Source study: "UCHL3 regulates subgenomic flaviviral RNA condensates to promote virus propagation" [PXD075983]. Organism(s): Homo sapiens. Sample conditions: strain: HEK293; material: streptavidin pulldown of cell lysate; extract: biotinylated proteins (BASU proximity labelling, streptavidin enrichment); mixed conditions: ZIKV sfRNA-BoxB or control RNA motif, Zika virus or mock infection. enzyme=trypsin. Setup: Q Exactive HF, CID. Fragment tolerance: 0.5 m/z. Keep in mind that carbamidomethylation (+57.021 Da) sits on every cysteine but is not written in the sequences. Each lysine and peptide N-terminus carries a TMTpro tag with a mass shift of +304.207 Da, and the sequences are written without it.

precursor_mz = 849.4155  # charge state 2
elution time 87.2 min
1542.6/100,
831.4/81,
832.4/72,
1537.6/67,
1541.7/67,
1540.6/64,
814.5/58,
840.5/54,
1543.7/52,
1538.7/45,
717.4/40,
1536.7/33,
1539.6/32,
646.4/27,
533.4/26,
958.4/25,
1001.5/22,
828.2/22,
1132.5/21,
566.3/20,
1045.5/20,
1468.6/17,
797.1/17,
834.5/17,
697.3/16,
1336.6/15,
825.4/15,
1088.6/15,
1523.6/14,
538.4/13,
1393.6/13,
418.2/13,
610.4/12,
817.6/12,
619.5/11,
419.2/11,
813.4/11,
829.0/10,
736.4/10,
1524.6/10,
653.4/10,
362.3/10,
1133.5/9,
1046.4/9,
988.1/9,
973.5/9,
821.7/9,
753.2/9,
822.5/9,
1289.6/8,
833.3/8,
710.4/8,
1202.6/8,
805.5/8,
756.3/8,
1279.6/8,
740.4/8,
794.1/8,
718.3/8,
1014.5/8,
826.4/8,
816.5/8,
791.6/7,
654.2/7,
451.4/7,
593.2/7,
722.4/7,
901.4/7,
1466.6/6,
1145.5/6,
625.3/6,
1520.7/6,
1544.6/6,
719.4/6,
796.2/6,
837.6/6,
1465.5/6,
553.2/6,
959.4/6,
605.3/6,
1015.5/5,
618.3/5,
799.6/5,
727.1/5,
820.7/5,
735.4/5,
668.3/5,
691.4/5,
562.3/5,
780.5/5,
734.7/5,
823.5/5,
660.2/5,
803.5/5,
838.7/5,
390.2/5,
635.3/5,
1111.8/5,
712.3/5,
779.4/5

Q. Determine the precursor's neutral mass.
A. 1696.816 Da, obtained as 2 × (m/z − 1.00728).

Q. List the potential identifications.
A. GGFSSGGFSGGSFSR
Estimated confidence: 99%

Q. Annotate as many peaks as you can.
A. 362.3 = b1, 419.2 = b2, 451.4 = y9(2+), 538.4 = a3, 553.2 = y5, 566.3 = b3, 593.2 = y6-NH3, 610.4 = y6, 625.3 = a4, 635.3 = b4-H2O, 653.4 = b4, 697.3 = y7, 722.4 = b5-H2O, 740.4 = b5, 779.4 = b6-H2O, 840.5 = parent-H2O(2+), 901.4 = y9, 958.4 = y10, 959.4 = y10 13C, 973.5 = a8, 1001.5 = b8, 1045.5 = y11, 1046.4 = y11 13C, 1088.6 = b9, 1132.5 = y12, 1133.5 = y12 13C, 1145.5 = b10, 1202.6 = b11, 1279.6 = y13, 1289.6 = b12, 1336.6 = y14, 1523.6 = b14, 1524.6 = b14 13C

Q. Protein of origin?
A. Keratin, type I cytoskeletal 10 (KRT10, P13645), residues 45 to 59.

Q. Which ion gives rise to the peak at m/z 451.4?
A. The identity of the m/z 451.4 peak is y9(2+): the last 9 residues (GFSGGSFSR), charge 2+.

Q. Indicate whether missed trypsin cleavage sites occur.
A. No missed sites.

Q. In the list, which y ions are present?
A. y5, y6, y7, y9, y10, y11, y12, y13 and y14.